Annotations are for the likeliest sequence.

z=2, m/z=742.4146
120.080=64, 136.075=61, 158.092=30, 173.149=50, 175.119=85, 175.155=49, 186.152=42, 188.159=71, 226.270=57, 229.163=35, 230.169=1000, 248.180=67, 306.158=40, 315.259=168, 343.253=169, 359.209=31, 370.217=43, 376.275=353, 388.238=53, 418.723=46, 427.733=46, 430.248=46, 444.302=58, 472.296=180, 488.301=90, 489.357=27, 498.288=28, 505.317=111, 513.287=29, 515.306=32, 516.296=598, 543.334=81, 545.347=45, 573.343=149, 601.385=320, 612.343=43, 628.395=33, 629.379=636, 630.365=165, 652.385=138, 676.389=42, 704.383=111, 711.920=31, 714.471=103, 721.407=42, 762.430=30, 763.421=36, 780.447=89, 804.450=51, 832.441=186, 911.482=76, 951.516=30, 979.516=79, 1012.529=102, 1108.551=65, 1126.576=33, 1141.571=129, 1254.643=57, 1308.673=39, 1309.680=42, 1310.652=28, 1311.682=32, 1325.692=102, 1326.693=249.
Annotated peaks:
y1 +K[TMT6plex]: 376.275
y2 +E: 505.317
y3 +F: 652.385
y4 +Q: 780.447
y5 +M: 911.482
y6 +T: 1012.529
y7 +E: 1141.571
b1 +[TMT6plex]-I: 343.253
b2 +E: 472.296
b3 +T: 573.343
b4 +M: 704.383
b5 +Q: 832.441
b6 +F: 979.516
b7 +E: 1108.551
y4-H2O: 762.430
y4-NH3: 763.421
a1: 315.259
a2: 444.302
a3: 545.347
a4: 676.389
a5: 804.450
a6: 951.516
Imm-F: 120.080
intact tag: 230.169
Match: [TMT6plex]-IETMQFEK[TMT6plex] (very high)
PTMs: a TMT 6/10/11-plex tag on the N-terminus and a TMT 6/10/11-plex tag on K8 | Calculated monoisotopic mass: 1482.8158 Da | Bond coverage: 7 of 7 | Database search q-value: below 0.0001 | Protein: A-kinase anchor protein 9 (AKAP9, Q99996) | Location: 678-685 | Protein's organism: Homo sapiens | Precursor neutral mass: 1482.815 Da | Residues the ladder does not order: none

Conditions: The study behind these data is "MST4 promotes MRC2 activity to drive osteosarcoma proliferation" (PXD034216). Source organism: Homo sapiens. The sample: strain: SaOS-2; material: osteosarcoma cells; tmt mix: MST4 overexpression and empty vector control, three replicates each. The peptides come from proteins digested with trypsin. MS/MS on Orbitrap Fusion, fragmentation by HCD.